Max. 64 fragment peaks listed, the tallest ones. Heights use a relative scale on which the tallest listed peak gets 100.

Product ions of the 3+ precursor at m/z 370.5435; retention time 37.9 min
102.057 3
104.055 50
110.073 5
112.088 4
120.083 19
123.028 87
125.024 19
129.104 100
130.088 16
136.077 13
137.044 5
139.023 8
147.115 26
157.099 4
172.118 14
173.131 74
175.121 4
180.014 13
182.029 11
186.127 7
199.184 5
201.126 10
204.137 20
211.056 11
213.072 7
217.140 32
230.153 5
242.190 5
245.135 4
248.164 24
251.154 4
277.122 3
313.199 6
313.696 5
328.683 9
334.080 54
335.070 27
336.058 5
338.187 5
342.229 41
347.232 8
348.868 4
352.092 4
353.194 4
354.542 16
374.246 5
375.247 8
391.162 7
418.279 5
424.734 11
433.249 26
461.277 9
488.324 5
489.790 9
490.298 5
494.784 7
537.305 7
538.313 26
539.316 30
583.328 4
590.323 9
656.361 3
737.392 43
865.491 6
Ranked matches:
- MIKFENVTK (0.99)
Modifications: none | Chemical formula: C50H84N12O14S | Share of listed intensity explained: 39% | Backbone bonds with an ion: 8 of 8 | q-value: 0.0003 | Protein: ABC-type quaternary amine transporter (RAK27_00115, A0AAW9JN92) | Protein positions: 1-9 | Species: Carnobacterium maltaromaticum | Neutral mass: 1108.609 Da | Order not fixed by the main ion series: none
Marked peaks: 129.104: y1-H2O; 104.055: imm M; 737.392: y6; 217.140: a2; 433.249: y7++; 147.115: y1; 248.164: y2; 120.083: imm F; 130.088: y1-NH3; 424.734: y7-NH3++; 590.323: y5; 461.277: y4; 489.790: y8++; 347.232: y3; 865.491: y7; 230.153: y2-H2O; 245.135: b2; 102.057: imm E

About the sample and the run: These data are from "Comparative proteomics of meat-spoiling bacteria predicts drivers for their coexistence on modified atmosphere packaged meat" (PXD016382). Sample details: material: bacterial cells; medium: meat simulation medium; time: exponential growth phase. Digestion enzyme: trypsin. The mass spectrometer used was Q Exactive HF-X, with HCD as the fragmentation method.